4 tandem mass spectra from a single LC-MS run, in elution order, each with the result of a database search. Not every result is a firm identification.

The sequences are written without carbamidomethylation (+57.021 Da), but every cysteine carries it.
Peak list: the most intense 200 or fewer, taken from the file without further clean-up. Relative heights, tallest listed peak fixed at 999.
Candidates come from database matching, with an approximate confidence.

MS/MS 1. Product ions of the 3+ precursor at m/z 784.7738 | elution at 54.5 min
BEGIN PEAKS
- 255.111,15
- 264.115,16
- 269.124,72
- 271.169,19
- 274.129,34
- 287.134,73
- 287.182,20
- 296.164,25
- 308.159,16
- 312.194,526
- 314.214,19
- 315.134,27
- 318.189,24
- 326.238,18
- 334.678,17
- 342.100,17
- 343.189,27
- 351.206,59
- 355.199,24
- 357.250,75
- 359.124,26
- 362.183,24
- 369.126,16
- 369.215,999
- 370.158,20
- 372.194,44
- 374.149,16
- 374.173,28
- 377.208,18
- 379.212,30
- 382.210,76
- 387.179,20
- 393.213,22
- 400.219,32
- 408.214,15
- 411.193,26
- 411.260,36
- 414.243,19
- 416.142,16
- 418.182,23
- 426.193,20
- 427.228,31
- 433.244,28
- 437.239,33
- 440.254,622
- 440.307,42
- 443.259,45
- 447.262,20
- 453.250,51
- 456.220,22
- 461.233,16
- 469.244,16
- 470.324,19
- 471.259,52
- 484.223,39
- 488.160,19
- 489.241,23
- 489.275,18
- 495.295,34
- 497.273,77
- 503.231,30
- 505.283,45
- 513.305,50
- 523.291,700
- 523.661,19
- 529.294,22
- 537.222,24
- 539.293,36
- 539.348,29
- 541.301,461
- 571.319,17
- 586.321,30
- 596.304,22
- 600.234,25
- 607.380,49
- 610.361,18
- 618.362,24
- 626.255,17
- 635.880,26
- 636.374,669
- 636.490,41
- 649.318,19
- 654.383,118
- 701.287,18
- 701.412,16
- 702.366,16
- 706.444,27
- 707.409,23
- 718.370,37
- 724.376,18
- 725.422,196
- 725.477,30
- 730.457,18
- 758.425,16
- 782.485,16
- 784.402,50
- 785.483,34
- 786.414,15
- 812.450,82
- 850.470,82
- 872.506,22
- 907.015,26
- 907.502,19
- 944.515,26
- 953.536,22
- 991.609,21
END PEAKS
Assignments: 357.250 (y3) | 872.506 (y7) | 312.194 (b3) | 369.215 (b4) | 440.254 (b5) | 541.301 (b6) | 654.383 (b7) | 725.422 (b8) | 812.450 (b9) | 351.206 (b4-H2O) | 523.291 (b6-H2O) | 636.374 (b7-H2O) | 707.409 (b8-H2O) | 513.305 (a6) | 287.134 (GGAT internal) | 379.212 (IHQ internal)
Match: [+27.9949]-LLGGATIASGGVMPNIHQHLLPK
Assignment confidence: 40%
Lower-ranked matches: none of these, 60%

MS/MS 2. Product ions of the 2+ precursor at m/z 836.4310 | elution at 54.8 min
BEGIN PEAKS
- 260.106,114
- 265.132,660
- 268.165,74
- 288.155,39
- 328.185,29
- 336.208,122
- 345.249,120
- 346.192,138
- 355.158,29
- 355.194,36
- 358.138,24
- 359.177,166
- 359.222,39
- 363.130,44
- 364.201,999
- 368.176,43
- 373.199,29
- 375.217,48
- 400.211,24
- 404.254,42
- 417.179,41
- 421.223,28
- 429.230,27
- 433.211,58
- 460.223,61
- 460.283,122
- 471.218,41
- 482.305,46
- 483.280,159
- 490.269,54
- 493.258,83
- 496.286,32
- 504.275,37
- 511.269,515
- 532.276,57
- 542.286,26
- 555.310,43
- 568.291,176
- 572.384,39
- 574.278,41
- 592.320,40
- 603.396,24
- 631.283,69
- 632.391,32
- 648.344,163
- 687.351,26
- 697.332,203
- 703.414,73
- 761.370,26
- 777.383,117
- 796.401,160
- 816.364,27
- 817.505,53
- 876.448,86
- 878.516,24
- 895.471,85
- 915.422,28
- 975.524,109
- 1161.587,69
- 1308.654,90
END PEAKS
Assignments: 345.249 (y3) | 460.283 (y4) | 648.344 (y6) | 777.383 (y7) | 876.448 (y8) | 975.524 (y9) | 1161.587 (y11) | 1308.654 (y12) | 265.132 (b2) | 364.201 (b3) | 511.269 (b4) | 568.291 (b5) | 697.332 (b6) | 796.401 (b7) | 895.471 (b8) | 346.192 (b3-H2O) | 493.258 (b4-H2O) | 336.208 (a3) | 417.179 (VEGM internal) | 433.211 (VFGE internal)
Match: [+27.9949]-HVVFGEVVEGMDVVK
Assignment confidence: 85%
Lower-ranked matches: none of these, 15%
Bonds covered: 10 of 14; Species: Hordeum vulgare

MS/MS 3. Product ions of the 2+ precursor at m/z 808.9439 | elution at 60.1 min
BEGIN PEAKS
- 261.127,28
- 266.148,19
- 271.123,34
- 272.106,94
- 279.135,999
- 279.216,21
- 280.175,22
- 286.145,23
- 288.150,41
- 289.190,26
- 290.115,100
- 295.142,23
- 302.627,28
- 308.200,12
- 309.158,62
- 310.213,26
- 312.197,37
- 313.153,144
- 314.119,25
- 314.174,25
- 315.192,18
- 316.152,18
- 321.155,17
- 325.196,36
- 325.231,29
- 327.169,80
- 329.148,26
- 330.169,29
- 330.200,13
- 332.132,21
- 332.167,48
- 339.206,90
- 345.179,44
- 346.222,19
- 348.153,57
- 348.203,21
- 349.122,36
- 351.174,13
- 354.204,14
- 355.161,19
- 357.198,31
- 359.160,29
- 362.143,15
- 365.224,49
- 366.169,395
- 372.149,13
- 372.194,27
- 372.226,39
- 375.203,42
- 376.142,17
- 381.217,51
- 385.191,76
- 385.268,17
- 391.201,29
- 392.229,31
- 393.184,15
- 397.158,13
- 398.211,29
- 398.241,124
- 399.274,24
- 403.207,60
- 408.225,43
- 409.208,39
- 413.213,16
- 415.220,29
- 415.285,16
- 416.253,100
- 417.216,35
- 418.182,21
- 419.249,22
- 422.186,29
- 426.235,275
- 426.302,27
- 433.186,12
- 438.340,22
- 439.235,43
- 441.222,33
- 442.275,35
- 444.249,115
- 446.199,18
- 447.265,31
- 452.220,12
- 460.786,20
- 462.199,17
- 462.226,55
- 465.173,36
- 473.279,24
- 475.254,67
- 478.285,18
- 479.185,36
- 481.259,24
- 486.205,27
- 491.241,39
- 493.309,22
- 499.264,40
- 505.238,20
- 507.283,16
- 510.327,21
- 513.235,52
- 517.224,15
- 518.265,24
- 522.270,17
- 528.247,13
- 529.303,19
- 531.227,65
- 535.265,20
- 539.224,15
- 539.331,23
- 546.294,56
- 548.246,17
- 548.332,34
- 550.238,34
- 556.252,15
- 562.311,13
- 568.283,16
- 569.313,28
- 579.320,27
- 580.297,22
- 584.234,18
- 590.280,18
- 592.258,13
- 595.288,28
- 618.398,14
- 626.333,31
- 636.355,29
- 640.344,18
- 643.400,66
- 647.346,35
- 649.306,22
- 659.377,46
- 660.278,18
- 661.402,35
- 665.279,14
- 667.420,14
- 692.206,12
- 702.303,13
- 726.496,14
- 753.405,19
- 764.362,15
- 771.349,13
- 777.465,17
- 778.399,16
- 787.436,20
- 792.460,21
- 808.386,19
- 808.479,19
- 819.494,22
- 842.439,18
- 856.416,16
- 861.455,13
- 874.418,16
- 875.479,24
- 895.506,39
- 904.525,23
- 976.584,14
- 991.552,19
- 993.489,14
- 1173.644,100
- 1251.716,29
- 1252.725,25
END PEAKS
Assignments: 279.135 (y2) | 366.169 (y3) | 513.235 (y4) | 626.333 (y5) | 1173.644 (y10) | 345.179 (b4) | 444.249 (b5) | 904.525 (b9) | 991.552 (b10) | 1251.716 (b12) | 261.127 (y2-H2O) | 348.153 (y3-H2O) | 327.169 (b4-H2O) | 426.235 (b5-H2O) | 416.253 (a5) | 310.213 (VPI internal) | 348.203 (PIH internal) | 661.402 (PIHLSI internal) | 1252.725 (b12 isotope)
Match: GISSVPIHLSIFSPY
Assignment confidence: 65%
Lower-ranked matches: none of these, 35%

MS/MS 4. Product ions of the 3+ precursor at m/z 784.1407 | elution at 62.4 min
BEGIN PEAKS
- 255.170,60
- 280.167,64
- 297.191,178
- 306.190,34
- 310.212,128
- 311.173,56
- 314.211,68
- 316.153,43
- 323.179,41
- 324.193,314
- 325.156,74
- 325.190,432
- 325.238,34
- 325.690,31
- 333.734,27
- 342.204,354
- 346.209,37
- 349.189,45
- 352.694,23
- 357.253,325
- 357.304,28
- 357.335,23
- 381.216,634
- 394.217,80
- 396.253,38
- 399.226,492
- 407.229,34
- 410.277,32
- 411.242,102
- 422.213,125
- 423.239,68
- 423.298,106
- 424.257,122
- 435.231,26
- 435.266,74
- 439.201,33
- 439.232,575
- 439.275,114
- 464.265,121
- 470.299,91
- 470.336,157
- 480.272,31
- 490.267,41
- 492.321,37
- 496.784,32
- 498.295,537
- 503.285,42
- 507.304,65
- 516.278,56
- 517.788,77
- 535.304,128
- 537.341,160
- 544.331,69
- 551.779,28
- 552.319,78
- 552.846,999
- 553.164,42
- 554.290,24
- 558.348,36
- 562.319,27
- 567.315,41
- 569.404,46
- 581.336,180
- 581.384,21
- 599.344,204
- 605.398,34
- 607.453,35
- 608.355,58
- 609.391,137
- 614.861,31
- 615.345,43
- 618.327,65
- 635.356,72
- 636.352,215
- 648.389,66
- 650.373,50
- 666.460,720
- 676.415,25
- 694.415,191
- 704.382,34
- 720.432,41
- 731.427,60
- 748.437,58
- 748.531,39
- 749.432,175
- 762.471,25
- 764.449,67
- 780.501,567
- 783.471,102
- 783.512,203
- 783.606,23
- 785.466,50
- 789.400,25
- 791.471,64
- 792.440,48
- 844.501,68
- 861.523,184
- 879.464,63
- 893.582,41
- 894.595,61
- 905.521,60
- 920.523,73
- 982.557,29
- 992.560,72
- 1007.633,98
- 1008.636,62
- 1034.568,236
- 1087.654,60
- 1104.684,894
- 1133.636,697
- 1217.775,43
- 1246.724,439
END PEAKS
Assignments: 357.253 (y3) | 470.336 (y4) | 569.404 (y5) | 666.460 (y6) | 333.734 (y6++) | 780.501 (y7) | 893.582 (y8) | 1007.633 (y9) | 1104.684 (y10) | 552.846 (y10++) | 1217.775 (y11) | 609.391 (y11++) | 255.170 (b2) | 342.204 (b3) | 399.226 (b4) | 498.295 (b5) | 599.344 (b6) | 920.523 (b9) | 1034.568 (b11) | 517.788 (b11++) | 1133.636 (b12) | 1246.724 (b13) | 1087.654 (y10-NH3) | 544.331 (y10-NH3++) | 324.193 (b3-H2O) | 381.216 (b4-H2O) | 581.336 (b6-H2O) | 694.415 (b7-H2O) | 480.272 (b10-H2O++) | 614.861 (b13-H2O++) | 314.211 (a3) | 470.299 (a5) | 310.212 (VIP internal) | 311.173 (NPV internal) | 325.190 (IPN internal) | 423.239 (TIAH internal) | 423.298 (PVLL internal) | 424.257 (VIPN internal) | 439.232 (PNIN internal) | 635.356 (PNINPV internal) | 1008.636 (y9 isotope)
Match: [+27.9949]-LLSGVTIAHGGVIPNINPVLLPK
Assignment confidence: 90%
Bonds covered: 16 of 22; Species: Hordeum vulgare

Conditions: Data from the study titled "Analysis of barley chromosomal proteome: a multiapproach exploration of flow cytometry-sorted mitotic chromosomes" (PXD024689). The biological source of the sample is Hordeum vulgare. Sample conditions: strain: Morex. Digestion: trypsin. Source instrument: maXis.